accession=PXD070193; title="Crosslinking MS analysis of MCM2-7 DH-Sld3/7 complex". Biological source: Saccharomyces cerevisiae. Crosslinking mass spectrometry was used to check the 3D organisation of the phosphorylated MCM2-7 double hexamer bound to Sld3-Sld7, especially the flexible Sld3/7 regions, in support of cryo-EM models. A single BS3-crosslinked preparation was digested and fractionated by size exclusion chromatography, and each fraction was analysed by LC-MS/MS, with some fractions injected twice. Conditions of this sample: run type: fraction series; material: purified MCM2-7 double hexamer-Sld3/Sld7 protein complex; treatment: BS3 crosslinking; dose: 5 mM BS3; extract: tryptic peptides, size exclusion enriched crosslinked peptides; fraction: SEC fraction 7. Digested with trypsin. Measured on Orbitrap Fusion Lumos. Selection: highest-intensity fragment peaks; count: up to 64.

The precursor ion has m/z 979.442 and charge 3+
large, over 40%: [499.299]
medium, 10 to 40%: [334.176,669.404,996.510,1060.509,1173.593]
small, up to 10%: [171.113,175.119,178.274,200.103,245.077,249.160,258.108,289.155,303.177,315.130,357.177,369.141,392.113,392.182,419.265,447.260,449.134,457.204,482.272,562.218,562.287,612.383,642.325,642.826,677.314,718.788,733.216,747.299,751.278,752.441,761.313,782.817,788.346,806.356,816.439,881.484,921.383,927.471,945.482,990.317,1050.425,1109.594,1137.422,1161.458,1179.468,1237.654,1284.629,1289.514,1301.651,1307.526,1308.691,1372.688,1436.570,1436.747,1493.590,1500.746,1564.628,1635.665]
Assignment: VAYIDDEDEEQEGAAQLDEM(ox)GLPVQR
Match probability: 99%
Mods: oxidation on M20; Elemental formula: C122H190N32O50S; Monoisotopic mass: 2935.3029 Da; Backbone bonds with an ion: 23 of 25; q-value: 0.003; Taxon: Saccharomyces cerevisiae; Neutral mass: 2935.304 Da; Order not fixed by the main ion series: V1-A2, P23-V24
Peak labels: y1 (175.119); y2 (303.177); y4 (499.299); y5 (612.383); y6 (669.404); y7 (816.439); y8 (945.482); y9 (1060.509); y10 (1173.593); y11 (1301.651); y12 (1372.688); y14 (1500.746); b2 (171.113); b3 (334.176); b4 (447.260); b5 (562.287); b6 (677.314); b7 (806.356); b8 (921.383); b9 (1050.425); b10 (1179.468); b11 (1307.526); b12 (1436.570); b13 (1493.590); b14 (1564.628); b15 (1635.665); y4-NH3 (482.272); y7-CH4SO (752.441); y8-CH4SO (881.484); y8-H2O (927.471); y9-CH4SO (996.510); y10-CH4SO (1109.594); y11-CH4SO (1237.654); y11-NH3 (1284.629); y11-H2O++ (642.325); y12-CH4SO (1308.691); y14-CH4SO (1436.747); b7-H2O (788.346); b10-H2O (1161.458); b11-H2O (1289.514); a4 (419.265); int. AQ (200.103); int. DE (245.077); int. EQ (258.108); int. QEG (315.130); int. QLD (357.177); int. DEM(ox) (392.113); int. YID (392.182); int. DEM(ox)G (449.134); y11-H2O++ 13C (642.826)